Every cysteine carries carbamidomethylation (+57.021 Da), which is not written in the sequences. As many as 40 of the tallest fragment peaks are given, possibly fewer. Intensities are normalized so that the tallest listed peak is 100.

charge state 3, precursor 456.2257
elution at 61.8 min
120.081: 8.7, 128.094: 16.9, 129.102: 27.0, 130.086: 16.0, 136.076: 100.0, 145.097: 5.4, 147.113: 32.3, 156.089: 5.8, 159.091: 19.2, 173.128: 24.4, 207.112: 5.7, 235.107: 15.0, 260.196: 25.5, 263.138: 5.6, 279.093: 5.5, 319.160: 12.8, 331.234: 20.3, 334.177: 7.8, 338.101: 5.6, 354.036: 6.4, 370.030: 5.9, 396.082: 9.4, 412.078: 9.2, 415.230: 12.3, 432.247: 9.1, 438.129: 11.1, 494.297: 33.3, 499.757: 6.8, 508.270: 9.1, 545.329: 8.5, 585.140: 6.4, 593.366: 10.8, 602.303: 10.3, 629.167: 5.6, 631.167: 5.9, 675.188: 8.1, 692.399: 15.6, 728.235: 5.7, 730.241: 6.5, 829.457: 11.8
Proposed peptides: {"YGMWHFLLGDK": 0.99}
Intensity explained: 53%
Bond coverage: 8 of 10
Source protein: NADH dehydrogenase [ubiquinone] 1 alpha subcomplex subunit 10, mitochondrial (NDUFA10, O95299)
Assigned peaks: 147.113 y1, 319.160 y3, 432.247 y4, 545.329 y5, 692.399 y6, 829.457 y7, 415.230 y7++, 508.270 y8++, 602.303 y10++, 129.102 y1-H2O, 130.086 y1-NH3, 499.757 y8-NH3++, 120.081 immonium F, 136.076 immonium Y, 159.091 immonium W

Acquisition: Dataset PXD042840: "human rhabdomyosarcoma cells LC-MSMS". Material from Homo sapiens was analysed. Sample details: strain: RD cell line; EV-A71 strain H; material: cells; medium: DMEM with 2% FBS; treatment: EV-A71 infection + vehicle (PBS); dose: MOI 0.01; time: 24 h. Proteolysis: trypsin. Data were collected with HCD fragmentation on Q Exactive HF.